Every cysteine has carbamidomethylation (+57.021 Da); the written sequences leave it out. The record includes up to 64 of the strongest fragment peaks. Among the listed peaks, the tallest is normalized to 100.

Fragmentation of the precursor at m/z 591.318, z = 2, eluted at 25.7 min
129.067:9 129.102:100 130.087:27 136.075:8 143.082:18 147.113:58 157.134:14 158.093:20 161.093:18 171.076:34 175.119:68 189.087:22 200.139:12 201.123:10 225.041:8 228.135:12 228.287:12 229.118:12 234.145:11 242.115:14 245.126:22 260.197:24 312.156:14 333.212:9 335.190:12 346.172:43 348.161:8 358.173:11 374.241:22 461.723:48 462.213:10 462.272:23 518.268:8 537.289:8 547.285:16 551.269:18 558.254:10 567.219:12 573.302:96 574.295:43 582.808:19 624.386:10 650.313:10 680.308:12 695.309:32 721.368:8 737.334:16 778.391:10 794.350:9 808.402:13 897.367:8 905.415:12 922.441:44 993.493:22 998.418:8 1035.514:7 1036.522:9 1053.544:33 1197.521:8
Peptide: KGENEHINLK
Confidence: 0.99
Mods: none; Chemical formula: C50H84N16O17; Theoretical neutral mass: 1180.6200 Da; Explained intensity: 39%; Bonds covered: 6 of 9; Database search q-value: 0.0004; Protein: Small ubiquitin-related modifier (Smt3, Q2VEW6); Order not fixed by the main ion series: G2-E5
Peak identities:
129.102	y1-H2O
130.087	y1-NH3
147.113	y1
260.197	y2
348.161	b6^2
374.241	y3
461.723	b8^2
518.268	b9^2
558.254	b5
582.808	prec-NH3^2
624.386	y5
695.309	b6
808.402	b7
905.415	b8-NH3
922.441	b8
1035.514	b9
1036.522	y9-NH3
1053.544	y9

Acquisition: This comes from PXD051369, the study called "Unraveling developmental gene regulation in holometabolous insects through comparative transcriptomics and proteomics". Biological source: Bombyx mori. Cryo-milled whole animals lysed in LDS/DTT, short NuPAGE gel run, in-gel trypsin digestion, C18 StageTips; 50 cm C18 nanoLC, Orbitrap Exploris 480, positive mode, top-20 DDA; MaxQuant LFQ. Proteins were proteolysed with trypsin. The fragmentation method was HCD, and the measurements were made on Orbitrap Exploris 480.